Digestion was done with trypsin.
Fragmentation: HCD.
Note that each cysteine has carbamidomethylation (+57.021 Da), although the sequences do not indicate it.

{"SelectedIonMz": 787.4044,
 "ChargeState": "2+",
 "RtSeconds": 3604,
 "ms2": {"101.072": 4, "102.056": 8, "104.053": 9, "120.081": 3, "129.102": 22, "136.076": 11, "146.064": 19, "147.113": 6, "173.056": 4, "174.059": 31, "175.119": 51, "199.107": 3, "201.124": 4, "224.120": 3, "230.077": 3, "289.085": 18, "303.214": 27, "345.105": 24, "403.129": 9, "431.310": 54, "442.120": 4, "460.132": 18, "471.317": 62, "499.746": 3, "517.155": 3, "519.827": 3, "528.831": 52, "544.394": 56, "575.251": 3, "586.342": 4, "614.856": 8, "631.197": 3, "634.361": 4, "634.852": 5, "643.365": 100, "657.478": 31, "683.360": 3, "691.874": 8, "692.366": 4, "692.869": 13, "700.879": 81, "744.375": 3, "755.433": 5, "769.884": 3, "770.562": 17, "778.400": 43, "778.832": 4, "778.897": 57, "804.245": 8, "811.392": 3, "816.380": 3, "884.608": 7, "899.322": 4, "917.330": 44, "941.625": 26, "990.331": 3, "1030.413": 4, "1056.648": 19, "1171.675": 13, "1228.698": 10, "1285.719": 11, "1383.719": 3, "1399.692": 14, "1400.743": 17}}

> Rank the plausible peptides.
{"(ac)-MDGGDDGNLIIKKR": "99%"}

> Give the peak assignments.
| m/z | ion |
|---|---|
| 104.053 | imm. M |
| 146.064 | a1 |
| 173.056 | int(DG) |
| 174.059 | b1 |
| 175.119 | y1 |
| 230.077 | int(DGG) |
| 289.085 | b2 |
| 303.214 | y2 |
| 345.105 | int(DGGD) |
| 403.129 | b4 |
| 431.310 | y3 |
| 471.317 | y8²⁺ |
| 519.827 | y9-H2O²⁺ |
| 528.831 | y9²⁺ |
| 544.394 | y4 |
| 586.342 | y10²⁺ |
| 614.856 | y11²⁺ |
| 634.361 | y12-H2O²⁺ |
| 634.852 | y12-NH3²⁺ |
| 643.365 | y12²⁺ |
| 657.478 | y5 |
| 691.874 | y13-H2O²⁺ |
| 692.366 | y13-NH3²⁺ |
| 700.879 | y13²⁺ |
| 770.562 | y6 |
| 778.400 | precursor-H2O²⁺ |
| 778.897 | precursor-NH3²⁺ |
| 804.245 | b8 |
| 884.608 | y7 |
| 899.322 | b9-H2O |
| 917.330 | b9 |
| 941.625 | y8 |
| 1030.413 | b10 |
| 1056.648 | y9 |
| 1171.675 | y10 |
| 1228.698 | y11 |
| 1285.719 | y12 |
| 1383.719 | y13-NH3 |
| 1399.692 | b13 |
| 1400.743 | y13 |

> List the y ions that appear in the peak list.
y1, y2, y3, y4, y5, y6, y7, y8, y9, y10, y11, y12 and y13.